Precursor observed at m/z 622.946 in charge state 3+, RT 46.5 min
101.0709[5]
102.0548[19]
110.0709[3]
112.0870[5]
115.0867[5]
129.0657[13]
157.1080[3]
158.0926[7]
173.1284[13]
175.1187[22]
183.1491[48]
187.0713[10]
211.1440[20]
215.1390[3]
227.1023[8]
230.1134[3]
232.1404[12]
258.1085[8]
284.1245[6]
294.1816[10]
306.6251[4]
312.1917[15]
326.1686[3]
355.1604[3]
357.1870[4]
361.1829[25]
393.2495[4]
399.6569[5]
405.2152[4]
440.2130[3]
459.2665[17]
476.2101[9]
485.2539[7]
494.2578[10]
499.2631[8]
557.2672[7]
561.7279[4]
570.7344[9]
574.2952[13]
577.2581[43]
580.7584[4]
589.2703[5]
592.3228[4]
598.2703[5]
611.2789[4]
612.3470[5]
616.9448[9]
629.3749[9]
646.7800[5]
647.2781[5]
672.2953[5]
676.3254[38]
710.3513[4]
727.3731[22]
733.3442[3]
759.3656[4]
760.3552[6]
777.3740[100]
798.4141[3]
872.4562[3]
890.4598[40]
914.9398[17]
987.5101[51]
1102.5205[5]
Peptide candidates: {"RAEAAIDAAAEADDAAAAR, carrying a calcium ion in place of two protons (+37.947 Da) at an undetermined site": "highly likely"}
Neutral mass: 1865.816 Da
Annotated peaks: 102.0548 [Imm-E], 112.0870 [Imm-R-NH3], 157.1080 [y1-H2O+], 158.0926 [y1-NH3+], 175.1187 [y1+], 357.1870 [b3+], 459.2665 [y5+], 499.2631 [b5+], 557.2672 [y6-NH3+], 561.7279 [y12-H2O++], 570.7344 [y12++], 574.2952 [y6+], 580.7584 [b12-H2O++], 612.3470 [b6+], 616.9448 [parent-H2O+++], 647.2781 [b13++], 672.2953 [y7-NH3+], 710.3513 [b7-NH3+], 727.3731 [b7+], 760.3552 [y8+], 798.4141 [b8+]

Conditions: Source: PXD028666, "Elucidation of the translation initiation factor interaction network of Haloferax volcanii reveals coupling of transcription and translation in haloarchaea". Organism: Haloferax volcanii. Sample conditions: material: cytoplasmic extract, nickel affinity eluate; extract: His6-tag co-affinity isolation, tryptic digest. enzyme=trypsin. The peptide ions were fragmented by HCD; the mass spectrometer was LTQ Orbitrap Velos.